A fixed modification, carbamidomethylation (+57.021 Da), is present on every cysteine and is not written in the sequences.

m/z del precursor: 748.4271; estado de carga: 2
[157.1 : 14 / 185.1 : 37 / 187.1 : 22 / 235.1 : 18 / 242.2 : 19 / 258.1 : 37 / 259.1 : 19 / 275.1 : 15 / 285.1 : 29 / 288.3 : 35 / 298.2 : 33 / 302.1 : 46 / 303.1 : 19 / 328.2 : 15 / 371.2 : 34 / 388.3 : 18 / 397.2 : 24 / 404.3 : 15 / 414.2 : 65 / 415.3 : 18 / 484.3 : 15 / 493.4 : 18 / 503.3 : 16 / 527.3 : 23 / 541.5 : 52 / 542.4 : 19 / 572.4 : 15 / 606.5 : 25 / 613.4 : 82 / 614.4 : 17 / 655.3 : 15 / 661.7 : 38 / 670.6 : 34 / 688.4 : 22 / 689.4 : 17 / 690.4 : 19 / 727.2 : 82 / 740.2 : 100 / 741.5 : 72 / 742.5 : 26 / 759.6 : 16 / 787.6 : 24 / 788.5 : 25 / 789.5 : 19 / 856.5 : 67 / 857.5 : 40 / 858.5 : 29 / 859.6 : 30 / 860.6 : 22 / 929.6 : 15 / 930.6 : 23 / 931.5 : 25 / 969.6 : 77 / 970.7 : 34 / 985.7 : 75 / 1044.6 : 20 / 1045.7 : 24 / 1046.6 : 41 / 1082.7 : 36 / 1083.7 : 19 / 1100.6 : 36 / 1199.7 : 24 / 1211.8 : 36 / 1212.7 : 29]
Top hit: (+43.01)-LQELLDKPVELR
Estimated confidence: 85%
Other candidates: another sequence or form, 15%
Modifications: carbamylation on the N-terminus | Error: -0.6 ppm | Matched intensity: 43% | Cleavages seen: 8 of 11 | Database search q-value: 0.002 | Precursor neutral mass: 1494.840 Da
Fragment annotation:
[157.1 : 14 <b1> / 185.1 : 37 <?> / 187.1 : 22 <?> / 235.1 : 18 <?> / 242.2 : 19 <?> / 258.1 : 37 <?> / 259.1 : 19 <?> / 275.1 : 15 <?> / 285.1 : 29 <b2> / 288.3 : 35 <y2> / 298.2 : 33 <?> / 302.1 : 46 <?> / 303.1 : 19 <?> / 328.2 : 15 <?> / 371.2 : 34 <y6²⁺> / 388.3 : 18 <?> / 397.2 : 24 <b3-NH3> / 404.3 : 15 <?> / 414.2 : 65 <b3> / 415.3 : 18 <b3 isotope> / 484.3 : 15 <?> / 493.4 : 18 <?> / 503.3 : 16 <?> / 527.3 : 23 <b4> / 541.5 : 52 <?> / 542.4 : 19 <?> / 572.4 : 15 <?> / 606.5 : 25 <y10²⁺> / 613.4 : 82 <y5> / 614.4 : 17 <y5 isotope> / 655.3 : 15 <?> / 661.7 : 38 <b11²⁺ or y11-H2O²⁺> / 670.6 : 34 <y11²⁺> / 688.4 : 22 <?> / 689.4 : 17 <?> / 690.4 : 19 <?> / 727.2 : 82 <?> / 740.2 : 100 <?> / 741.5 : 72 <y6> / 742.5 : 26 <y6 isotope> / 759.6 : 16 <?> / 787.6 : 24 <?> / 788.5 : 25 <?> / 789.5 : 19 <?> / 856.5 : 67 <y7> / 857.5 : 40 <y7 isotope> / 858.5 : 29 <?> / 859.6 : 30 <?> / 860.6 : 22 <?> / 929.6 : 15 <?> / 930.6 : 23 <?> / 931.5 : 25 <?> / 969.6 : 77 <y8> / 970.7 : 34 <y8 isotope> / 985.7 : 75 <?> / 1044.6 : 20 <?> / 1045.7 : 24 <?> / 1046.6 : 41 <?> / 1082.7 : 36 <y9> / 1083.7 : 19 <y9 isotope> / 1100.6 : 36 <?> / 1199.7 : 24 <?> / 1211.8 : 36 <y10> / 1212.7 : 29 <y10 isotope>]

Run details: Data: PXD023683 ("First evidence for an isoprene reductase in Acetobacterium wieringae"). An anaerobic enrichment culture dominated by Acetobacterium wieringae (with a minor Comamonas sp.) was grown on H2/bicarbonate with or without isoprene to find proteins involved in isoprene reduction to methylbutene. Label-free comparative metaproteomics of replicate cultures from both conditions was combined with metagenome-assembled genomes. Sample details: organism: enrichment culture (Acetobacterium wieringae and Comamonas sp.); material: cells; medium: H2/bicarbonate minimal medium; treatment: isoprene; time: 10 days. Proteins were cut into peptides with trypsin. Peptides were fragmented with HCD and the spectra were recorded on Orbitrap Fusion Lumos. Low-resolution MS/MS; allow 0.5 m/z on fragment masses.